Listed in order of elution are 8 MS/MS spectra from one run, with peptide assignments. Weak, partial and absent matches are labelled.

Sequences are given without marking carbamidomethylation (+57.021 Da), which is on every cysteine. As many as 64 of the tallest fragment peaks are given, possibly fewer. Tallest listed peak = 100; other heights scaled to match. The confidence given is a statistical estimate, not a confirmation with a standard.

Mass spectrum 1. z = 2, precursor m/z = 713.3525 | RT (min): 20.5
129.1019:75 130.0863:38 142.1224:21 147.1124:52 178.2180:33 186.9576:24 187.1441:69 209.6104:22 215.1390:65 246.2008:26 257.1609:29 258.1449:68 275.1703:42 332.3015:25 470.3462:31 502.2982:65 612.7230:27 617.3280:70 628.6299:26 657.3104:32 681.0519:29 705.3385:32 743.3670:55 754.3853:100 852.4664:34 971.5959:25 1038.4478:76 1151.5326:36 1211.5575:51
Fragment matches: y1 = 147.1124, y2 = 275.1703, y4 = 502.2982, y5 = 617.3280, y6 = 754.3853, y10 = 1211.5575, b2 = 215.1390, b9 = 1038.4478, b10 = 1151.5326, y1-18 = 129.1019, y1-17 = 130.0863, y2-18 = 257.1609, y2-17 = 258.1449, a2 = 187.1441
Candidates: {"LTDDQVHN[+0.9840]NIQK": 0.90, "LTDDQVHNN[+0.9840]IQK": 0.05}
Mass error: +0.6 ppm; Bonds covered: 7 of 11

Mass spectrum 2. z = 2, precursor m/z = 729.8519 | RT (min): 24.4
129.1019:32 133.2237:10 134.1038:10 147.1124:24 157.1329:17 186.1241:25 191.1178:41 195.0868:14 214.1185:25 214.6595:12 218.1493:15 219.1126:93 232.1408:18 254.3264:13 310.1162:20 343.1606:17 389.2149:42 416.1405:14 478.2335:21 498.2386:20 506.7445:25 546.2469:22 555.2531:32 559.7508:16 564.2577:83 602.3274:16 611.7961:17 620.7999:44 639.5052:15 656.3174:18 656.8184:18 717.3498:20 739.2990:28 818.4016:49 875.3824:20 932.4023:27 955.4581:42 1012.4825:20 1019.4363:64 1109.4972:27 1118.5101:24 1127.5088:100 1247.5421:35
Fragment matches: y1 = 147.1124, y2 = 218.1493, y4 = 389.2149, y6 = 602.3274, y7 = 717.3498, y8 = 818.4016, y9 = 955.4581, y9(2+) = 478.2335, y10 = 1012.4825, y10(2+) = 506.7445, y12(2+) = 620.7999, y13(2+) = 656.3174, b2 = 219.1126, b11 = 1127.5088, b11(2+) = 564.2577, y1-18 = 129.1019, y12-18(2+) = 611.7961, b11-18 = 1109.4972, b11-18(2+) = 555.2531, a2 = 191.1178, int NV-28 = 186.1241, int GH = 195.0868, int NV = 214.1185, int N[+0.9840]GH = 310.1162, y13(2+)+i = 656.8184
Candidates: {"FAIN[+0.9840]GHTDNVGNAK": 0.99}
Mass error: -0.5 ppm; Bonds covered: 11 of 13

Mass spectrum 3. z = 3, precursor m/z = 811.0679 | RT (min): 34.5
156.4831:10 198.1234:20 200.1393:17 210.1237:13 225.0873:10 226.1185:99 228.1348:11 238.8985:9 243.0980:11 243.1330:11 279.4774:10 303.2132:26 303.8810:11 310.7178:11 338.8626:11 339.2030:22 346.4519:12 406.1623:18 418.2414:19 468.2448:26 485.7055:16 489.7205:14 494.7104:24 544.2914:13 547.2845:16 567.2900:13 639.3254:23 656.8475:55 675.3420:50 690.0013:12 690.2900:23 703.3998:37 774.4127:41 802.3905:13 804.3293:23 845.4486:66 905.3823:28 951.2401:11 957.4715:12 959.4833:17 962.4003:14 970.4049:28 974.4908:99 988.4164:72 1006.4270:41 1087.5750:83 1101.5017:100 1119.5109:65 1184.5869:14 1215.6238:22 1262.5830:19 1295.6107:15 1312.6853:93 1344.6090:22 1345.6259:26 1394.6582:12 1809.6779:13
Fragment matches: y2 = 303.2132, y3 = 418.2414, y4 = 547.2845, y5 = 675.3420, y6 = 774.4127, y7 = 845.4486, y8 = 974.4908, y9 = 1087.5750, y9(2+) = 544.2914, y10 = 1215.6238, y11 = 1312.6853, y11(2+) = 656.8475, b2 = 243.0980, b3 = 406.1623, b5 = 690.2900, b6 = 804.3293, b7 = 905.3823, b8 = 1006.4270, b9 = 1119.5109, y8-17 = 957.4715, b2-18 = 225.0873, b8-18 = 988.4164, b8-18(2+) = 494.7104, b9-18 = 1101.5017, int PQ-28 = 198.1234, int VQ-28 = 200.1393, int PQ = 226.1185, int VQ = 228.1348, int IE = 243.1330, int IPQ = 339.2030, int PQIE = 468.2448
Candidates: {"[+26.0157]-ESYFHNTTIPQIEAVQEDRK": 0.90}
Mass error: +0.1 ppm; Bonds covered: 16 of 19

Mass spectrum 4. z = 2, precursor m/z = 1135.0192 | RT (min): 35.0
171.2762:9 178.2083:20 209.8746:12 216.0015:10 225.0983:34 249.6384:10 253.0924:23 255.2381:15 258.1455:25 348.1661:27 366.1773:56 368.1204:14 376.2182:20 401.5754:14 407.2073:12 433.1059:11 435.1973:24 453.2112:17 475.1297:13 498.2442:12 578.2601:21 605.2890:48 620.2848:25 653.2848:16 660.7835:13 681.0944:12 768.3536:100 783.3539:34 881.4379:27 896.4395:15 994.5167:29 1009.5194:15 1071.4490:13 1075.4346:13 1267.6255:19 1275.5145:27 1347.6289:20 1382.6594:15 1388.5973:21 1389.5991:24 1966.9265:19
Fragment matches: y3 = 376.2182, y6 = 605.2890, y7 = 768.3536, y8 = 881.4379, y9 = 994.5167, y12 = 1267.6255, y13 = 1382.6594, b3 = 366.1773, b4 = 453.2112, b6 = 653.2848, b12 = 1275.5145, b13 = 1388.5973, y2-17 = 258.1455, b3-18 = 348.1661, b4-18 = 435.1973, b5-18 = 578.2601, b10-18 = 1071.4490, int HS = 225.0983, int DH = 253.0924, b13+i = 1389.5991
Candidates: {"LDHSE[+14.0157]GSFDSADLIYGGDTQK": 0.90}
Mass error: +2.5 ppm; Bonds covered: 10 of 20

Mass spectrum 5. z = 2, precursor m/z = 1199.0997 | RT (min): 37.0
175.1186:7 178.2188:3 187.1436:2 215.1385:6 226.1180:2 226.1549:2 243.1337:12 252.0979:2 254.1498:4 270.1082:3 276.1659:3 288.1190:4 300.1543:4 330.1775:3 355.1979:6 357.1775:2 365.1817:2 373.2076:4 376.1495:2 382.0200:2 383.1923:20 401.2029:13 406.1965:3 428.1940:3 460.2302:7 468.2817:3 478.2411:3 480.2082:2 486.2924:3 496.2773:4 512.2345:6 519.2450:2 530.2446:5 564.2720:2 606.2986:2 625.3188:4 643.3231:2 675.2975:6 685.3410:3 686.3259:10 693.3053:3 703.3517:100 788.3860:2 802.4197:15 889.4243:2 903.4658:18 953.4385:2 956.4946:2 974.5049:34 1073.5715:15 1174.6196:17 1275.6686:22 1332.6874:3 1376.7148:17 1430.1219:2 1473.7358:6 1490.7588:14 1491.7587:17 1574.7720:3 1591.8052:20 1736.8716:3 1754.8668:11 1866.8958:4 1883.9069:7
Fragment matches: y1 = 175.1186, y2 = 276.1659, y3 = 478.2411, y4 = 606.2986, y5 = 703.3517, y6 = 802.4197, y7 = 903.4658, y8 = 974.5049, y9 = 1073.5715, y10 = 1174.6196, y11 = 1275.6686, y12 = 1376.7148, y13 = 1490.7588, y14 = 1591.8052, y15 = 1754.8668, y16 = 1883.9069, b2 = 243.1337, b3 = 300.1543, b4 = 401.2029, b6 = 643.3231, y3-18 = 460.2302, y5-18 = 685.3410, y5-17 = 686.3259, y8-18 = 956.4946, y13-17 = 1473.7358, y14-17 = 1574.7720, y15-18 = 1736.8716, y16-17 = 1866.8958, b4-18 = 383.1923, b5-18 = 496.2773, b6-18 = 625.3188, b7-18 = 788.3860, b8-18 = 889.4243, a2 = 215.1385, a4 = 373.2076, int PQ = 226.1180, int EGT-18 = 270.1082, int EGT = 288.1190, int IEY = 406.1965, int PQW[+15.9949] = 428.1940, int YTNT = 480.2082, y13+i = 1491.7587
Candidates: {"IEGTIEYTNTTTVATVPQW[+15.9949]TR": 0.90}
Mass error: -0.5 ppm; Bonds covered: 19 of 20

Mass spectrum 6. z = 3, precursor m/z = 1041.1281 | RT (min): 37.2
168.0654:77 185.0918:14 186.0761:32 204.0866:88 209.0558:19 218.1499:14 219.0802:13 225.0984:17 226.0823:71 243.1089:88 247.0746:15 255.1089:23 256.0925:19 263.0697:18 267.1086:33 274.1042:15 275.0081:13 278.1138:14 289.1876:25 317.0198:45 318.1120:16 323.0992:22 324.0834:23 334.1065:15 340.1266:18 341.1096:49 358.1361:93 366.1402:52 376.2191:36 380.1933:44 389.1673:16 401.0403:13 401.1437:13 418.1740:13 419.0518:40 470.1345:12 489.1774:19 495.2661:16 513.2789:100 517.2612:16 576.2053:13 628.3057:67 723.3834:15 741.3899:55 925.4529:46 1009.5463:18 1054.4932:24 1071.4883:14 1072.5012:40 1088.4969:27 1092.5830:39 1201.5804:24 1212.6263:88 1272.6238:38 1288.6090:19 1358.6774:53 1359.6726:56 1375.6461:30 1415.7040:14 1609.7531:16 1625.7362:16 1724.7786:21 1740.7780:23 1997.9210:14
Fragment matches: y2 = 218.1499, y3 = 289.1876, y4 = 376.2191, y5 = 513.2789, y6 = 628.3057, y7 = 741.3899, y9 = 1072.5012, y11 = 1272.6238, y14 = 1609.7531, y15 = 1724.7786, y18 = 1997.9210, b2 = 243.1089, b3 = 358.1361, b5 = 576.2053, y5-18 = 495.2661, y7-18 = 723.3834, y8-18 = 925.4529, y9-18 = 1054.4932, b2-18 = 225.0984, b2-17 = 226.0823, b3-18 = 340.1266, b3-17 = 341.1096, int M[+15.9949]A = 219.0802, int ADS-18 = 256.0925, int DM[+15.9949] = 263.0697, int ADS = 274.1042, int YN = 278.1138, int DM[+15.9949]A = 334.1065, int TTAD = 389.1673
Candidates: {"NQDM[+15.9949]AYNGTITTADSYSSIEW[+15.9949]LDHSAAK": 0.75}

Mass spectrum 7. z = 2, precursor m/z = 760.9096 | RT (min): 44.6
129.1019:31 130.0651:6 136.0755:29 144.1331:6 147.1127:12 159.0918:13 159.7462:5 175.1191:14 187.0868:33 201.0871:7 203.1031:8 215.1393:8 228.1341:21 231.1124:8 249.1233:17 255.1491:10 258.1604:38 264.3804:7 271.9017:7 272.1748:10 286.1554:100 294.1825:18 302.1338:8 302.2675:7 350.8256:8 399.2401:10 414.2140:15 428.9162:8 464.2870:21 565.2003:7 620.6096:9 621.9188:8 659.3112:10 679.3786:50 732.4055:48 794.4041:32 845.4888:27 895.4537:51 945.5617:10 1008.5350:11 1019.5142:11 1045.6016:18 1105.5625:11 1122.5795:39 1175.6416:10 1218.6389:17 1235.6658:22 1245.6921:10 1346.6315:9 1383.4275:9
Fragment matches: y1 = 147.1127, y2 = 294.1825, y4 = 464.2870, y6 = 679.3786, y7 = 794.4041, y8 = 895.4537, y9 = 1008.5350, y10 = 1122.5795, y11 = 1235.6658, b2 = 286.1554, b3 = 399.2401, y1-18 = 129.1019, y10-17 = 1105.5625, y11-17 = 1218.6389, a2 = 258.1604, int LT = 215.1393, int LN = 228.1341, int WLN = 414.2140, imm(W) = 159.0918
Candidates: {"VWLNLTN[+0.9840]SQGLFK": 0.98}
Mass error: +0.8 ppm; Bonds covered: 9 of 12

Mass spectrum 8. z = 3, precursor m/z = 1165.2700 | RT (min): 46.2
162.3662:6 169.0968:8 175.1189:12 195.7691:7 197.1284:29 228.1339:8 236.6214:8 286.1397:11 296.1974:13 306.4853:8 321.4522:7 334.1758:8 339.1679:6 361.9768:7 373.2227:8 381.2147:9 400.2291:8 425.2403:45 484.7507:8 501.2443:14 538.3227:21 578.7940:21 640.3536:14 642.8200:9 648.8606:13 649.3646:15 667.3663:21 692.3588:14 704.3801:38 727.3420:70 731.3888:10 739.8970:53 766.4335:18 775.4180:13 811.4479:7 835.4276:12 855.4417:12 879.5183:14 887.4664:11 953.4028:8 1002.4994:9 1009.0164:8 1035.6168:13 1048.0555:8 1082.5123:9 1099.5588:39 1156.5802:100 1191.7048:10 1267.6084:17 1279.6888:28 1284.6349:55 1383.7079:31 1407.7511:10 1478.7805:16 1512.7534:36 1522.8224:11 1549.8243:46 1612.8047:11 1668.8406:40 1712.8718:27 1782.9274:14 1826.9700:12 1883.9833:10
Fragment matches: y1 = 175.1189, y3 = 501.2443, y5 = 727.3420, y6 = 855.4417, y7 = 1002.4994, y8 = 1099.5588, y9 = 1156.5802, y9(2+) = 578.7940, y10 = 1284.6349, y10(2+) = 642.8200, y11 = 1383.7079, y11(2+) = 692.3588, y12 = 1512.7534, y14 = 1668.8406, b2 = 197.1284, b3 = 296.1974, b4 = 425.2403, b5 = 538.3227, b6 = 667.3663, b7 = 766.4335, b8 = 879.5183, b9 = 1035.6168, b11 = 1279.6888, b11(2+) = 640.3536, b12 = 1407.7511, b12(2+) = 704.3801, b13 = 1478.7805, b13(2+) = 739.8970, b14 = 1549.8243, b14(2+) = 775.4180, b15 = 1712.8718, y10-17 = 1267.6084, b6-18 = 649.3646, b13-17(2+) = 731.3888, int VQ = 228.1339, int GVE = 286.1397, int YIG = 334.1758, int PFK = 373.2227
Candidates: {"[+26.0157]-LGVELEVLREDQAAYIGVEVQGPFKPEYYR": 0.85}
Mass error: -1.4 ppm; Bonds covered: 24 of 29

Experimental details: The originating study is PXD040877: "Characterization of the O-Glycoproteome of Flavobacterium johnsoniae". In terms of species, the sample is from Flavobacterium johnsoniae UW101. Experimental condition: strain: UW101; extract: SDS-PAGE gel bands, trypsin digest. Proteins were cut into peptides with trypsin. Instrument of acquisition: Orbitrap Fusion Lumos.